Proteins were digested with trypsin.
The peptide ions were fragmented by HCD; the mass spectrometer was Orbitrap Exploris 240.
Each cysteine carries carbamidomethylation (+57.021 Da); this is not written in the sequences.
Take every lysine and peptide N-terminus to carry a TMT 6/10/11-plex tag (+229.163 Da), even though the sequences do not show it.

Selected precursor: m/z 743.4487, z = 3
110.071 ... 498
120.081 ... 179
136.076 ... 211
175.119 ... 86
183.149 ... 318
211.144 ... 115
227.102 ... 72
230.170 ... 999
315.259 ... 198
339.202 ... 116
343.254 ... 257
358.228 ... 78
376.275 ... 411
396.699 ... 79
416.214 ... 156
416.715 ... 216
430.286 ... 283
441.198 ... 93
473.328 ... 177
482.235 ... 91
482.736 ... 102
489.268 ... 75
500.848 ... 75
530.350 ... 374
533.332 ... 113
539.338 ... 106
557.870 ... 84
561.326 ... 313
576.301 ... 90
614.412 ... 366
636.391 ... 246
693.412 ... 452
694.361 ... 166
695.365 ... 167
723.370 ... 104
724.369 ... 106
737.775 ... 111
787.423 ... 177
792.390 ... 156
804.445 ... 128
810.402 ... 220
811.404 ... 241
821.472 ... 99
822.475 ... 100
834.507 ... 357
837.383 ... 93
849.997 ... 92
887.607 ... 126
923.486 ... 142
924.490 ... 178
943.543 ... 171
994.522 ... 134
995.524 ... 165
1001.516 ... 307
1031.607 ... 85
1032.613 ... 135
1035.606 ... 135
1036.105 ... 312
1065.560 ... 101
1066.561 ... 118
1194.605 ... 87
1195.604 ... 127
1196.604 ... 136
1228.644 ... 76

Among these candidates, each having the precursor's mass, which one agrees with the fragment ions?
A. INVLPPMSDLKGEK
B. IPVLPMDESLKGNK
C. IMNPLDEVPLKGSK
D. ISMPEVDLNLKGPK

Answer: D
Tally of matched b and y ions: 3 for A, 3 for B, 3 for C and 16 for D.

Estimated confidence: near certain, 98%
Annotated peaks: 230.17: tag ion | 315.26: a1 | 343.25: b1 | 376.28: y1 | 430.29: b2 | 441.20: internal PEVD | 473.33: y2 | 500.85: y5^2 | 530.35: y3 | 533.33: a3 | 557.87: y6^2 | 561.33: b3 | 614.41: y7^2 | 737.78: precursor-NH3^3 | 787.42: b5 | 834.51: y11^2 | 850.00: b11^2 | 887.61: y4 | 943.54: y13^2 | 1001.52: b7 | 1228.64: b9
Apparently also in the isolation window: QMSFSLAAEPIQGPYK, charge 3, m/z 742.41; its peaks: 489.27: b2 | 539.34: y2 | 576.30: b3 | 636.39: y3 | 693.41: y4 | 723.37: b4 | 810.40: b5 | 821.47: y5 | 923.49: b6 | 994.52: b7 | 1031.61: y7 | 1065.56: b8 | 1194.61: b9